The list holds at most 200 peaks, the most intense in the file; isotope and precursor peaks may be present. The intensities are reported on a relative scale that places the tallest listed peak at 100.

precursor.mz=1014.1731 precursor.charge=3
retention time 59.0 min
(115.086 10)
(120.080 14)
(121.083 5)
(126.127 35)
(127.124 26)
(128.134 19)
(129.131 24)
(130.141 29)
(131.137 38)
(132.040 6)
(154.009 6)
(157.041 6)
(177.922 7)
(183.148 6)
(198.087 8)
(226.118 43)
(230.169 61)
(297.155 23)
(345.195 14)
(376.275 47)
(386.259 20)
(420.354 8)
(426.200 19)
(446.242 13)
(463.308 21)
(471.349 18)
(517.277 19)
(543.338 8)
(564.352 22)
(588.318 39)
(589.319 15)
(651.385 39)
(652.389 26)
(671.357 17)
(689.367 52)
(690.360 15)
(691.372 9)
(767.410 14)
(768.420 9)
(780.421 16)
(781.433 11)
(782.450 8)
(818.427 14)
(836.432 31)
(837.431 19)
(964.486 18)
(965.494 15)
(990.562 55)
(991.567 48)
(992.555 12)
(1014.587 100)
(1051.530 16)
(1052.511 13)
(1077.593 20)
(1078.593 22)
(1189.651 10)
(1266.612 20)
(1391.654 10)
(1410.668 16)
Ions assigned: 120.080 imm(F); 126.127 reporter ion; 127.124 reporter ion; 128.134 reporter ion; 129.131 reporter ion; 130.141 reporter ion; 131.137 reporter ion; 226.118 internal PQ; 230.169 tag ion; 297.155 internal PQA; 345.195 b1; 376.275 y1; 426.200 internal PQAE; 446.242 b2; 463.308 y2; 517.277 b3; 564.352 y3; 588.318 b4; 589.319 b4 13C; 651.385 y4; 652.389 y4 13C; 671.357 b5-H2O; 689.367 b5; 767.410 y12^2+; 780.421 y5; 818.427 b6-H2O; 836.432 b6; 837.431 b6 13C; 964.486 b7; 965.494 b7 13C; 990.562 y7; 991.567 y7 13C; 1051.530 b8; 1077.593 y8; 1078.593 y8 13C; 1391.654 b12-H2O
Best candidate: (tmt)-DTAATFQSVDGSPQAEQSPLESTSK(tmt) isolated at M+1 (50%); (tmt)-DTAATFQSVDGSPQ(deam)AEQSPLESTSK(tmt) (15%); (tmt)-DTAATFQSVDGSPQAEQ(deam)SPLESTSK(tmt) (10%)
Observed mass: 3039.497 Da (M+1 peak)

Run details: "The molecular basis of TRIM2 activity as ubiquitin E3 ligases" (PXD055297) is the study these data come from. The study's record names Homo sapiens and Mus musculus. Sample details: method: TMT isobaric labelling, high pH reversed-phase fractionation, nanoLC-MS/MS DDA; fraction: fraction 7. The protein sample was treated with trypsin for digestion. Peptides were fragmented with HCD.